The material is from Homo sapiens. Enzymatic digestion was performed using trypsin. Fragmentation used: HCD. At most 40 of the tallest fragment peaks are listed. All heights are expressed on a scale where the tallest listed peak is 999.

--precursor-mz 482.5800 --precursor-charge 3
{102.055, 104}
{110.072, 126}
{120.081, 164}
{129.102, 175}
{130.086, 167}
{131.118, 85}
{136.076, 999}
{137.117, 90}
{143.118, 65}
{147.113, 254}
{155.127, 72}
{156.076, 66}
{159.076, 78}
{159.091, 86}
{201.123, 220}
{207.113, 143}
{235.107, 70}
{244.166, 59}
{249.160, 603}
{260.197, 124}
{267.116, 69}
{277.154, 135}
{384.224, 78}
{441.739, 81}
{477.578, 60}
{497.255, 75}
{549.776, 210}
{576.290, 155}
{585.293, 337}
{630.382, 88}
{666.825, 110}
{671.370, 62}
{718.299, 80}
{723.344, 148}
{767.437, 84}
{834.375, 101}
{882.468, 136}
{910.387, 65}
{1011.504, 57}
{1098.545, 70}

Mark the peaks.
147.113 -> y1 +K, 260.197 -> y2 +L, 630.382 -> y5 +QEI, 767.437 -> y6 +H, 384.224 -> y6++, 882.468 -> y7 +N[Deamidated], 441.739 -> y7++, 1011.504 -> y8 +E, 1098.545 -> y9 +S, 549.776 -> y9++, 585.293 -> y10++ +A, 666.825 -> y11++ +Y, 277.154 -> b2 +LY, 129.102 -> y1-H2O, 130.086 -> y1-NH3, 497.255 -> y8-H2O++, 576.290 -> y10-H2O++, 249.160 -> a2, 159.076 -> int(AS), 207.113 -> int(YA-CO), 235.107 -> int(YA), 102.055 -> immonium E, 110.072 -> immonium H, 136.076 -> immonium Y

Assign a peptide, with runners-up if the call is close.
1) LYASEN[Deamidated]HQEILK	99%

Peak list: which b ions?
b2.

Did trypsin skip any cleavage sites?
The peptide contains none.

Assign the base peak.
That peak, m/z 136.076, is immonium Y: the immonium ion of tyrosine.

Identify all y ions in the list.
y1, y2, y5, y6, y7, y8, y9, y10 and y11.